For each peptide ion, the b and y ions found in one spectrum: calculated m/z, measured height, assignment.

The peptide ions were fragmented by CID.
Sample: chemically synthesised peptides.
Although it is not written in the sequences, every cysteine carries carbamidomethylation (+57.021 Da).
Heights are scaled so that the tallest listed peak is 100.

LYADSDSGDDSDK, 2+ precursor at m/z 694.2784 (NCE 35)
```
262.140 : 1 y2
277.155 : 23 b2
348.192 : 9 b3
349.172 : 5 y3
463.219 : 10 b4
464.199 : 9 y4
550.251 : 6 b5
556.205 : 6 y11^2+
579.226 : 5 y5
636.247 : 12 y6
637.736 : 12 y12^2+
665.278 : 11 b6
723.279 : 17 y7
752.310 : 4 b7
809.331 : 3 b8
838.306 : 14 y8
924.358 : 7 b9
925.338 : 25 y9
1039.385 : 5 b10
1040.365 : 35 y10
1111.402 : 100 y11
1126.417 : 2 b11
1241.444 : 5 b12
1274.465 : 3 y12
```

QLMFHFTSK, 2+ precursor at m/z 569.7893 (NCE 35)
```
234.145 : 4 y2
242.150 : 12 b2
310.164 : 100 y5^2+
335.193 : 8 y3
373.190 : 7 b3
383.698 : 6 y6^2+
449.218 : 9 y7^2+
482.261 : 17 y4
496.737 : 5 b8^2+
505.760 : 7 y8^2+
520.259 : 2 b4
619.320 : 21 y5
657.318 : 3 b5
766.388 : 23 y6
804.386 : 3 b6
897.429 : 40 y7
905.434 : 2 b7
992.466 : 4 b8
1010.513 : 2 y8
```

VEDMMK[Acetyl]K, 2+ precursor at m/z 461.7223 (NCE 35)
```
147.113 : 1 y1
229.118 : 31 b2
317.218 : 3 y2
344.145 : 8 b3
412.188 : 1 y6^2+
448.259 : 9 y3
475.186 : 1 b4
579.299 : 10 y4
606.226 : 1 b5
694.326 : 100 y5
776.332 : 4 b6
823.369 : 11 y6
```

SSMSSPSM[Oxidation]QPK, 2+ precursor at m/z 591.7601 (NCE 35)
```
244.166 : 6 y2
306.112 : 4 b3
352.176 : 2 y6^2+
372.224 : 2 y3
393.144 : 9 b4
395.692 : 3 y7^2+
439.208 : 3 y8^2+
480.176 : 12 b5
504.728 : 37 y9^2+
519.260 : 2 y4
548.244 : 2 y10^2+
606.292 : 3 y5
703.344 : 100 y6
790.376 : 37 y7
811.296 : 2 b8
877.408 : 35 y8
939.355 : 5 b9
1008.449 : 3 y9
```

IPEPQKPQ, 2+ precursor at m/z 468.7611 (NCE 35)
```
211.144 : 7 b2
244.129 : 9 y2
299.171 : 4 y5^2+
340.187 : 15 b3
347.200 : 2 b6^2+
372.224 : 5 y3
395.727 : 2 b7^2+
412.219 : 100 y7^2+
437.239 : 5 b4
565.298 : 2 b5
597.336 : 39 y5
693.393 : 4 b6
726.378 : 9 y6
823.431 : 3 y7
```

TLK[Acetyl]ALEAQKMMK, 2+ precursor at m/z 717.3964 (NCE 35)
```
215.139 : 2 b2
278.153 : 5 y2
349.708 : 1 b6^2+
368.696 : 1 y6^2+
385.245 : 21 b3
409.194 : 10 y3
456.282 : 11 b4
489.759 : 2 y8^2+
513.303 : 3 b9^2+
525.278 : 2 y9^2+
537.289 : 11 y4
569.366 : 10 b5
578.823 : 34 b10^2+
610.331 : 100 y10^2+
644.344 : 4 b11^2+
665.347 : 9 y5
666.873 : 9 y11^2+
698.408 : 10 b6
736.384 : 25 y6
769.445 : 6 b7
865.427 : 43 y7
897.504 : 7 b8
978.511 : 44 y8
1025.599 : 5 b9
1049.548 : 70 y9
1156.639 : 15 b10
1219.654 : 17 y10
1287.680 : 20 b11
```

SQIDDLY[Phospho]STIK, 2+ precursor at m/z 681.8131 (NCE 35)
```
216.098 : 31 b2
260.197 : 2 y2
329.182 : 16 b3
346.157 : 1 y5^2+
361.245 : 4 y3
402.699 : 1 y6^2+
444.209 : 11 b4
448.277 : 15 y4
460.212 : 1 y7^2+
517.726 : 1 y8^2+
559.236 : 10 b5
574.268 : 12 y9^2+
638.297 : 4 y10^2+
672.320 : 69 b6
691.306 : 38 y5
804.390 : 19 y6
915.350 : 8 b7
919.417 : 37 y7
1002.382 : 2 b8
1034.444 : 100 y8
1103.429 : 2 b9
1147.528 : 92 y9
1216.513 : 4 b10
```

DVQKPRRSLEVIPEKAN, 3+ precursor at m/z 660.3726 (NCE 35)
```
204.098 : 3 y2
332.193 : 3 y3
540.817 : 1 b9^2+
558.288 : 7 y5
605.339 : 25 b10^2+
628.354 : 4 y11^2+
671.372 : 1 y6
711.415 : 49 b12^2+
759.941 : 4 b13^2+
770.441 : 3 y7
818.978 : 6 y14^2+
824.462 : 72 b14^2+
880.511 : 4 b7
888.510 : 100 b15^2+
924.029 : 13 b16^2+
```

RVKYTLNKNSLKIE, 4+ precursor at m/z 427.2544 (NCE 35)
```
128.762 : 13 b3^3+
148.060 : 15 y1
183.117 : 2 b4^3+
192.640 : 6 b3^2+
195.123 : 2 y3^2+
251.665 : 2 y4^2+
256.177 : 11 b2
261.145 : 11 y2
274.171 : 30 b4^2+
295.181 : 4 y5^2+
315.850 : 11 y8^3+
324.695 : 6 b5^2+
335.206 : 23 b8^3+
352.203 : 17 y6^2+
353.545 : 9 y9^3+
373.221 : 15 b9^3+
381.237 : 15 b6^2+
384.272 : 89 b3
387.228 : 15 y10^3+
389.239 : 30 y3
402.231 : 13 b10^3+
416.250 : 15 y7^2+
438.259 : 4 b7^2+
439.926 : 6 b11^3+
441.582 : 21 y11^3+
473.272 : 21 y8^2+
482.624 : 19 b12^3+
484.280 : 6 y12^3+
502.324 : 96 y4
517.303 : 6 y13^3+
520.319 : 100 b13^3+
529.814 : 55 y9^2+
547.335 : 9 b4
559.327 : 11 b9^2+
580.338 : 55 y10^2+
589.356 : 40 y5
602.844 : 4 b10^2+
659.385 : 9 b11^2+
661.869 : 13 y11^2+
703.398 : 11 y6
723.433 : 6 b12^2+
725.917 : 2 y12^2+
761.467 : 4 b6
875.510 : 2 b7
```

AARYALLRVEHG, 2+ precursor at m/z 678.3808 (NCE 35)
```
213.098 : 5 y2
299.183 : 8 b3
323.687 : 5 b6^2+
342.141 : 2 y3
355.701 : 1 y6^2+
412.243 : 1 y7^2+
441.209 : 5 y4
447.761 : 3 y8^2+
458.280 : 9 b8^2+
462.246 : 3 b4
507.814 : 8 b9^2+
529.293 : 3 y9^2+
533.283 : 3 b5
572.335 : 100 b10^2+
597.310 : 12 y5
607.344 : 9 y10^2+
640.865 : 72 b11^2+
642.862 : 8 y11^2+
646.367 : 22 b6
710.394 : 8 y6
759.451 : 8 b7
823.478 : 7 y7
894.516 : 13 y8
915.552 : 3 b8
1014.621 : 2 b9
1057.579 : 22 y9
1143.663 : 2 b10
```